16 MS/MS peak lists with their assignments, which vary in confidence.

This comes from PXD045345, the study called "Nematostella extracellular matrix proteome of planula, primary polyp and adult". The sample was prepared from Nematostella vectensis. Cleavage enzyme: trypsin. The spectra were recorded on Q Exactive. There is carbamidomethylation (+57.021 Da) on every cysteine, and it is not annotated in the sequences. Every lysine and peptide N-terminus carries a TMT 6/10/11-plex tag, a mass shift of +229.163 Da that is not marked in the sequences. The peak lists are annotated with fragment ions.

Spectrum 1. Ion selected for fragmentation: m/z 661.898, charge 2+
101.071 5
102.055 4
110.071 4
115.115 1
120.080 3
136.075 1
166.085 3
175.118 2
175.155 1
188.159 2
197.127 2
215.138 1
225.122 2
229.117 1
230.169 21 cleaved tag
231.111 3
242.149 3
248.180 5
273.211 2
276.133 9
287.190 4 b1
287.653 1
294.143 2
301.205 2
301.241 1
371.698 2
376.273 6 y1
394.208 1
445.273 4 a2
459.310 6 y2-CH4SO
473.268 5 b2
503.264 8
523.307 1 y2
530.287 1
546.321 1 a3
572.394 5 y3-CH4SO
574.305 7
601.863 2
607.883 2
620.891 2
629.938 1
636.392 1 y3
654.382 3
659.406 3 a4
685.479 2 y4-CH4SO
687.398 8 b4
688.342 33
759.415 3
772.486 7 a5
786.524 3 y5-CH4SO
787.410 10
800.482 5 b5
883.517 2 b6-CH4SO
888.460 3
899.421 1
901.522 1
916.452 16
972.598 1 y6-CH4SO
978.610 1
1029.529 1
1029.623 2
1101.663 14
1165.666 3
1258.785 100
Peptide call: GWTIIM(+15.99)K - probable
Bond coverage: 5 of 6; Neutral mass: 1321.781 Da; Order not fixed by the main ion series: T3-I4

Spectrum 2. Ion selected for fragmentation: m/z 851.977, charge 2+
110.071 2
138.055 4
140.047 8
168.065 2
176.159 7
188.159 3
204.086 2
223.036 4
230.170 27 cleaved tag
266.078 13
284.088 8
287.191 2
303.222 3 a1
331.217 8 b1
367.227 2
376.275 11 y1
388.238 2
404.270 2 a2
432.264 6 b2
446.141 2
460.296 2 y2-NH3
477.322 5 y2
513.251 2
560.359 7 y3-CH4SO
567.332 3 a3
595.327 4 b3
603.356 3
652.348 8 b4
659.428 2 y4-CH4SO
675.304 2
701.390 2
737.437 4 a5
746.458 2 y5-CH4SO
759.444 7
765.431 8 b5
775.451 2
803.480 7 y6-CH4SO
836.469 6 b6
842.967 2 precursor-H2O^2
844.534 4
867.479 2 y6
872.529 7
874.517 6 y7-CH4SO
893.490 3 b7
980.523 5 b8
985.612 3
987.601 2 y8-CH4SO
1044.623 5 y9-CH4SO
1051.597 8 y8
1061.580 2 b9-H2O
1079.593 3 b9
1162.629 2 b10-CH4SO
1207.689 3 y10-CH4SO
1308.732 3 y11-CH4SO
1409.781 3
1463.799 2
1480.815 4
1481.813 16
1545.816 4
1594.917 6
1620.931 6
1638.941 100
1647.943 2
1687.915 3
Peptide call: TTYGLAGSVM(+15.99)TK - confident
Bond coverage: 11 of 11; Source protein: Aldehyde dehydrogenase domain-containing protein (NEMVEDRAFT_v1g179476, A7RLS5); Position in protein: 446-457; Neutral mass: 1701.939 Da; Order not fixed by the main ion series: none

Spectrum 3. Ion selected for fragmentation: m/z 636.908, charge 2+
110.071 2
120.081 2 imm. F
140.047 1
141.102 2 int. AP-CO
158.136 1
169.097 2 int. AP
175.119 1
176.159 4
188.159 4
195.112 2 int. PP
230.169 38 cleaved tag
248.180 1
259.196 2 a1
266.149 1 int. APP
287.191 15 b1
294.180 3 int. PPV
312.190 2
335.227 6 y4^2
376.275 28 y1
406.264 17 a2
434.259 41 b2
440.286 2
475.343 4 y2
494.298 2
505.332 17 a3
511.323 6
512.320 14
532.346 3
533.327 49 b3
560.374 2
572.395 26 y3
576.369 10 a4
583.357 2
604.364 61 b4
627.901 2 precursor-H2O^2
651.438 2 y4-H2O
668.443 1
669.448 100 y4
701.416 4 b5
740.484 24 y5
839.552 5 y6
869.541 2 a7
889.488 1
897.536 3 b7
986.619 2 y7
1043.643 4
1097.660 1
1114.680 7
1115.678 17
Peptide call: GFVAPPVK - confident
Bond coverage: 7 of 7; Neutral mass: 1271.801 Da; Order not fixed by the main ion series: none

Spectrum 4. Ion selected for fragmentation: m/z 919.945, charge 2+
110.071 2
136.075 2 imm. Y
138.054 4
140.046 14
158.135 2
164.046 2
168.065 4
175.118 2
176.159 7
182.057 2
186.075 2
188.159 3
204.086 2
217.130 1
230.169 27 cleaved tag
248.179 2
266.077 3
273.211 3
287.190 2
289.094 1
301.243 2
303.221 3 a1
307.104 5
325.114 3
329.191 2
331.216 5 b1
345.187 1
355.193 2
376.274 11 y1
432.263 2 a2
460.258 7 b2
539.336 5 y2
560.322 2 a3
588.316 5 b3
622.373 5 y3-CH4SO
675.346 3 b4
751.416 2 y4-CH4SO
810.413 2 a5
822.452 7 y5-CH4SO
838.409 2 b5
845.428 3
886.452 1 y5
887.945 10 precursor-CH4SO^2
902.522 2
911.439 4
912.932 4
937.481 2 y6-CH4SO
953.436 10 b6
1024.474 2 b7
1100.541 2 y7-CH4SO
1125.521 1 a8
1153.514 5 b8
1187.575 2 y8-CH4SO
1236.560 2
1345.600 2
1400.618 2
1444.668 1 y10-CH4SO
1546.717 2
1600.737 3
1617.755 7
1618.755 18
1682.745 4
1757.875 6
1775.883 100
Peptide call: TEQSYDAEM(+15.99)YK - confident
Bond coverage: 10 of 10; Source protein: Peptidase S1 domain-containing protein (NEMVEDRAFT_v1g164017, A7RXZ9); Position in protein: 53-63; Neutral mass: 1837.875 Da; Order not fixed by the main ion series: none

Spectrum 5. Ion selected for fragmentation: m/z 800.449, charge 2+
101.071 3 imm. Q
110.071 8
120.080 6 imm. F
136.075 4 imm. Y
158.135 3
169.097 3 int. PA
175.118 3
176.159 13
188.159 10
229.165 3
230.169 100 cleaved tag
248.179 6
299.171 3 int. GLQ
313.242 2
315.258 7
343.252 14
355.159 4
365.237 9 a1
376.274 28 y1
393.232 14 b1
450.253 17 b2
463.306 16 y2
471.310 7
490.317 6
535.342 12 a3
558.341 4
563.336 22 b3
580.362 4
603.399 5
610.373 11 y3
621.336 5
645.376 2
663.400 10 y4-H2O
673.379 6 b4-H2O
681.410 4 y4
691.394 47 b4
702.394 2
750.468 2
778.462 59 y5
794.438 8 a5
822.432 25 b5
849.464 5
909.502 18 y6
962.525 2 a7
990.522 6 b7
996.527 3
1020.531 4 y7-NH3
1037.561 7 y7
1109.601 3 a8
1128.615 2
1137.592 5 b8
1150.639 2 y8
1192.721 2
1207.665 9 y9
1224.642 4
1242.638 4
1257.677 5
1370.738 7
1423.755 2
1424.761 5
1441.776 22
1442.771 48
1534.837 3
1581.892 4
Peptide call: YGLQMPAFSK - confident
Bond coverage: 9 of 9; Source protein: Calponin-homology (CH) domain-containing protein (NEMVEDRAFT_v1g136666, A7SXE6); Position in protein: 169-178; Neutral mass: 1598.883 Da; Order not fixed by the main ion series: none

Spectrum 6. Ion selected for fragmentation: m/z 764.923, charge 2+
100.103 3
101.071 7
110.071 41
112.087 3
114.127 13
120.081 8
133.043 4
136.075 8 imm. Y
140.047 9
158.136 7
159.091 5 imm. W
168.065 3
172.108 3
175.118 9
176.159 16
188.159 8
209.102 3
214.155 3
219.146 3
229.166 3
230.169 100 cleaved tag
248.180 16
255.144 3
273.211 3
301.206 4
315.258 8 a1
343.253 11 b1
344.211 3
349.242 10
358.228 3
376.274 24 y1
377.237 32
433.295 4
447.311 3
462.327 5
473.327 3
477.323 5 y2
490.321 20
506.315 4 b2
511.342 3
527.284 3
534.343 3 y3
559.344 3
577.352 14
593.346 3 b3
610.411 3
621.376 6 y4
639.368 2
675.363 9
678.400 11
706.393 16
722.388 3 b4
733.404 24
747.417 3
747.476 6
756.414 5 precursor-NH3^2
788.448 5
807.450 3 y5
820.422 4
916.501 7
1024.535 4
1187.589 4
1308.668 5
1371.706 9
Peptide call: LYSEWSGTK - confident
Bond coverage: 8 of 8; Source protein: Dynein axonemal heavy chain 7 (NEMVEDRAFT_v1g161999, A7RRR2); Position in protein: 368-376; Neutral mass: 1527.831 Da; Order not fixed by the main ion series: none

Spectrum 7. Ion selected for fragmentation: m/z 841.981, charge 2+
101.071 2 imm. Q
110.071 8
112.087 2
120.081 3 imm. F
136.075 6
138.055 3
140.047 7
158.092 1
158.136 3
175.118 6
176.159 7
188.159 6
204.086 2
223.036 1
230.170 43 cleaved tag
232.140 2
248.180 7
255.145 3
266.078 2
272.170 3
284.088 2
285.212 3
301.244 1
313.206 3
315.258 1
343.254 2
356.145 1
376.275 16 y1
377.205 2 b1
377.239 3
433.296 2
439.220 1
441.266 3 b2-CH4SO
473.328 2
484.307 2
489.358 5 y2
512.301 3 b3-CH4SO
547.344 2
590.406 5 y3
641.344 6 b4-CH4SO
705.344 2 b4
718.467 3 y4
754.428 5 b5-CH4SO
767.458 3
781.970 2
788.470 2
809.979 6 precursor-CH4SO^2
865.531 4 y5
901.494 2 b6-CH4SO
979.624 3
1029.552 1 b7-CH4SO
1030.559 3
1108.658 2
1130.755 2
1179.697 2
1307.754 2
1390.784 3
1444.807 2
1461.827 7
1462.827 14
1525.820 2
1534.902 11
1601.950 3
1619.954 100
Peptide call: M(+15.99)QAELFQTLK - probable
Bond coverage: 7 of 9; Neutral mass: 1681.947 Da; Order not fixed by the main ion series: Q2-E4

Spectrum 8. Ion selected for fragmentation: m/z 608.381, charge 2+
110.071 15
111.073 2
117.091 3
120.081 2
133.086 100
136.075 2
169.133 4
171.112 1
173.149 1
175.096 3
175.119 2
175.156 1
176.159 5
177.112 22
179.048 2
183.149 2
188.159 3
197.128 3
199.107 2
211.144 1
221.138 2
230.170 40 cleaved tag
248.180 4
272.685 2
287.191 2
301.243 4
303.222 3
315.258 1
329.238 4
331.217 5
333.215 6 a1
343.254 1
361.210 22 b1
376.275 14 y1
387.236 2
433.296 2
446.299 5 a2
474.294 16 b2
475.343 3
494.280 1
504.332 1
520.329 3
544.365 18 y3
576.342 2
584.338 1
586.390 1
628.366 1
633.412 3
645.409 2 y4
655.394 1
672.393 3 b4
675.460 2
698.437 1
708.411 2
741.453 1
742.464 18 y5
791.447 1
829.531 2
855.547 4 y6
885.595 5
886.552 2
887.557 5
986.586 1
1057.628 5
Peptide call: MLPTPAK - probable
Bond coverage: 5 of 6; Neutral mass: 1214.747 Da; Order not fixed by the main ion series: P5-A6

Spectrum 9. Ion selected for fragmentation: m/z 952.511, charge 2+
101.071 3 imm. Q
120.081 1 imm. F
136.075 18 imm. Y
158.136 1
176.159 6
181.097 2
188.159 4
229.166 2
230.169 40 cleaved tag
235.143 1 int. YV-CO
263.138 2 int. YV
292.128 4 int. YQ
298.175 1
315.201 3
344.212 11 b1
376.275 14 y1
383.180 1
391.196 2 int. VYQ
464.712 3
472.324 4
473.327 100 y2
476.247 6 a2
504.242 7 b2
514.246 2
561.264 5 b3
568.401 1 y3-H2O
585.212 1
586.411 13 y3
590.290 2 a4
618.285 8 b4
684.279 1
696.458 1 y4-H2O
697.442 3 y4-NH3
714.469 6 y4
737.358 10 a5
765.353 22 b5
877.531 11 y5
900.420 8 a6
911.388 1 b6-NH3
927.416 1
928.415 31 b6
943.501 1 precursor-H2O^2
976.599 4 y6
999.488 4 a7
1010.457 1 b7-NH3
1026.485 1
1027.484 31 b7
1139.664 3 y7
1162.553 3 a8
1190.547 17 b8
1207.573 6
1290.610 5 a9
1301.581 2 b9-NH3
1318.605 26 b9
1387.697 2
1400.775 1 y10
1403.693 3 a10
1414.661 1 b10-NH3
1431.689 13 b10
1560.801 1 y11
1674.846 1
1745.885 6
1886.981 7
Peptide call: NCGGFYVYQLPK - confident
Bond coverage: 11 of 11; Neutral mass: 1903.007 Da; Order not fixed by the main ion series: none

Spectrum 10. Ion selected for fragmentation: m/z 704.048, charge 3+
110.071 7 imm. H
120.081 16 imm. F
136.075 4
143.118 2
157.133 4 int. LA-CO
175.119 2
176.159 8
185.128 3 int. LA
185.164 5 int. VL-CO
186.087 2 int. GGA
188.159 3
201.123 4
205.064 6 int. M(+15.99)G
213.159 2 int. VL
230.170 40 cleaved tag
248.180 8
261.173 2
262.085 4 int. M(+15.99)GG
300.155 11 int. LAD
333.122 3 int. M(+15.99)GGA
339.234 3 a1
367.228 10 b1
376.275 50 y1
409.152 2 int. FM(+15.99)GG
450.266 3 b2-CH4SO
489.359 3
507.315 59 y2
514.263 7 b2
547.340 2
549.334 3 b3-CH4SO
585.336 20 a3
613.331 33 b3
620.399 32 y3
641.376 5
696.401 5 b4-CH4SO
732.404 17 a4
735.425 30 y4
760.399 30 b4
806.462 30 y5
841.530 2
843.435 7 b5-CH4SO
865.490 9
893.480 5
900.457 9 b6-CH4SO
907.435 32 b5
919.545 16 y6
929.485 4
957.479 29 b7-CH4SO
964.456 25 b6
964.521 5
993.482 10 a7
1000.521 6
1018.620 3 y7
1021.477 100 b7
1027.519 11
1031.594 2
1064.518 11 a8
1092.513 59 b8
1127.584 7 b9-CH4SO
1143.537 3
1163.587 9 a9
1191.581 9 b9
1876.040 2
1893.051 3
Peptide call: HM(+15.99)VFM(+15.99)GGAVLADIMK - confident
Bond coverage: 14 of 14; Source protein: Uncharacterized protein (NEMVEDRAFT_v1g186733, A7S7W1); Position in protein: 352-366; Neutral mass: 2109.122 Da; Order not fixed by the main ion series: none

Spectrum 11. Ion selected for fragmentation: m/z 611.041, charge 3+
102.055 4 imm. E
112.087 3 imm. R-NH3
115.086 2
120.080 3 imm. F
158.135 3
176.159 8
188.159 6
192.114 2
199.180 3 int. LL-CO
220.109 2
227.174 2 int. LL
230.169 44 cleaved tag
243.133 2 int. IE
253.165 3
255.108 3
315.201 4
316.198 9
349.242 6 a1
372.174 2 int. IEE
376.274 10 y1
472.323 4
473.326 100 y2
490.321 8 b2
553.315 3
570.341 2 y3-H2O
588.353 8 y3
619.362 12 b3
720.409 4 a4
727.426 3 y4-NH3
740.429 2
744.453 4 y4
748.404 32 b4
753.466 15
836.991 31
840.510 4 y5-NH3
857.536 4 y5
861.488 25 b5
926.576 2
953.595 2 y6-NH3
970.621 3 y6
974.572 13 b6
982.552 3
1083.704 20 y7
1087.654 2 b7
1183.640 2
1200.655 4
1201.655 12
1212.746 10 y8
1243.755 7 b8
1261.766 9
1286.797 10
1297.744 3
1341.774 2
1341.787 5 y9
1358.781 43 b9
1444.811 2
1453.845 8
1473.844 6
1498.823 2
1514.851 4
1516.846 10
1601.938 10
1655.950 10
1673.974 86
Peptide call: FIEELLIRDPK - confident
Bond coverage: 9 of 10; Source protein: Obscurin (obscurin, I2G9D9); Position in protein: 42-52; Neutral mass: 1830.101 Da; Order not fixed by the main ion series: F1-I2

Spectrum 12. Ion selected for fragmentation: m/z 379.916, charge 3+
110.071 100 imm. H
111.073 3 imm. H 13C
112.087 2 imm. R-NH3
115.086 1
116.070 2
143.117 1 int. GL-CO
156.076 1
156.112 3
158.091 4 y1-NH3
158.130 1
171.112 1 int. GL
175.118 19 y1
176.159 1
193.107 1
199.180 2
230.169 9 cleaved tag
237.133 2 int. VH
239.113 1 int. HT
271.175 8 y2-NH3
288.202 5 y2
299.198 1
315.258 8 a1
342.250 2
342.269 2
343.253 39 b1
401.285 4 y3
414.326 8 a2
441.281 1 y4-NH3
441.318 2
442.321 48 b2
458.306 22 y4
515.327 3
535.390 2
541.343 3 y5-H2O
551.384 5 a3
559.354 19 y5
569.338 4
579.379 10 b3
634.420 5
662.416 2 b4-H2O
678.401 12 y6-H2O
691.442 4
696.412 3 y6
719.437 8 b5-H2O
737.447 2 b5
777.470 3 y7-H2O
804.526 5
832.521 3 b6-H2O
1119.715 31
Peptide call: LVHTGLIR - confident
Bond coverage: 7 of 7; Source protein: Uncharacterized protein (NEMVEDRAFT_v1g207973, A7S7G4); Position in protein: 1018-1025; Neutral mass: 1136.726 Da; Order not fixed by the main ion series: none

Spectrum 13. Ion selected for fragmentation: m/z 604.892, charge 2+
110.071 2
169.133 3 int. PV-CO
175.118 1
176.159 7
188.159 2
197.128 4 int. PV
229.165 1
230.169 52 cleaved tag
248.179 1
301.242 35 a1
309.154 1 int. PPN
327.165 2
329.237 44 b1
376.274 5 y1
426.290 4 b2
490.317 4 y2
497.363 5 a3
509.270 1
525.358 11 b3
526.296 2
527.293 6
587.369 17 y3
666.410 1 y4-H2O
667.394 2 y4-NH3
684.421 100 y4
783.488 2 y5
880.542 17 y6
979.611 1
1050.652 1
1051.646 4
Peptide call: VPVPPNK - confident
Bond coverage: 6 of 6; Source protein: Dystroglycan (NEMVEDRAFT_v1g237734, A7REW4); Position in protein: 172-178; Neutral mass: 1207.769 Da; Order not fixed by the main ion series: none

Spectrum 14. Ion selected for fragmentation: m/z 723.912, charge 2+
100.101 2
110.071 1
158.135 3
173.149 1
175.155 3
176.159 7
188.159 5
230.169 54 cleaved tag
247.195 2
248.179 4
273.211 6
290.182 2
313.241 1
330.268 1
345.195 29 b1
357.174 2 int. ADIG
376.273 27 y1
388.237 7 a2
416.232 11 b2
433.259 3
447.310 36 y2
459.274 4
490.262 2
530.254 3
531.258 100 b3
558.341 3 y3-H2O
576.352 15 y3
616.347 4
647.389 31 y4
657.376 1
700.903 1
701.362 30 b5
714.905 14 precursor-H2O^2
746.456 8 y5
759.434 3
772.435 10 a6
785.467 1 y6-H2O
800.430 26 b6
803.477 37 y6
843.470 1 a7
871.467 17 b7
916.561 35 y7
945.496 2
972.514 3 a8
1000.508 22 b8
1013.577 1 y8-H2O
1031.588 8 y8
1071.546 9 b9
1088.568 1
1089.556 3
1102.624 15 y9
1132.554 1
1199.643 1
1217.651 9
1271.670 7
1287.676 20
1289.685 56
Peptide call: DADIGVAEAK - confident
Bond coverage: 9 of 9; Neutral mass: 1445.809 Da; Order not fixed by the main ion series: none

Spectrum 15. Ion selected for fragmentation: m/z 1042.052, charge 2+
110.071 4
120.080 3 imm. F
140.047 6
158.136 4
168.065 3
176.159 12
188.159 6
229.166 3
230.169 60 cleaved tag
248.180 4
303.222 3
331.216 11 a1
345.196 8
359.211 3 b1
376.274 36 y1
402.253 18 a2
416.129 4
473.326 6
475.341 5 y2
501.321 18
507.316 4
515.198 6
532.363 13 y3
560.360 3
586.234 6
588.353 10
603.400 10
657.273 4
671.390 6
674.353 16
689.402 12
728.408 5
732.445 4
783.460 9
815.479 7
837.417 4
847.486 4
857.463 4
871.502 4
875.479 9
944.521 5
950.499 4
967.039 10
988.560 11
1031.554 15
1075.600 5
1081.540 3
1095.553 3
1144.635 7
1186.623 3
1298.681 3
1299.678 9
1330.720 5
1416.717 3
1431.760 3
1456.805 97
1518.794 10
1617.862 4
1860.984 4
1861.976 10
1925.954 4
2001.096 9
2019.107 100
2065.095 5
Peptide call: EAGVSGSYFGFYGGVK - possible
Neutral mass: 2082.089 Da

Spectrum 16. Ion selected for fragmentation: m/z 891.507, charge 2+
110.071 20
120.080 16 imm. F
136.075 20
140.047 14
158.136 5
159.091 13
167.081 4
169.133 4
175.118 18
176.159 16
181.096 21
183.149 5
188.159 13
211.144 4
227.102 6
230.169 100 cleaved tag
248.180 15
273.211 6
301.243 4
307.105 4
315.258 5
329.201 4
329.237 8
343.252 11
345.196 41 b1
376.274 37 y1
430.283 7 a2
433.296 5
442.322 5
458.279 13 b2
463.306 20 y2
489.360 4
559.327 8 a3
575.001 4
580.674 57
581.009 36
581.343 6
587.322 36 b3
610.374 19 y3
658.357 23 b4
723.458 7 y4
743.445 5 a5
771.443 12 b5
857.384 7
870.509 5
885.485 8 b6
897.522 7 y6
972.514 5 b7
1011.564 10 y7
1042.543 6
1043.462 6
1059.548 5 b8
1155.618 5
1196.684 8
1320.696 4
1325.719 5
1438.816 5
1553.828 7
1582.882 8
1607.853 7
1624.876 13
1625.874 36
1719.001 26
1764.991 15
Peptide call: DLEALNSSIFSK - confident
Bond coverage: 11 of 11; Source protein: DUF885 domain-containing protein (NEMVEDRAFT_v1g203154, A7RWF4); Position in protein: 50-61; Neutral mass: 1780.999 Da; Order not fixed by the main ion series: none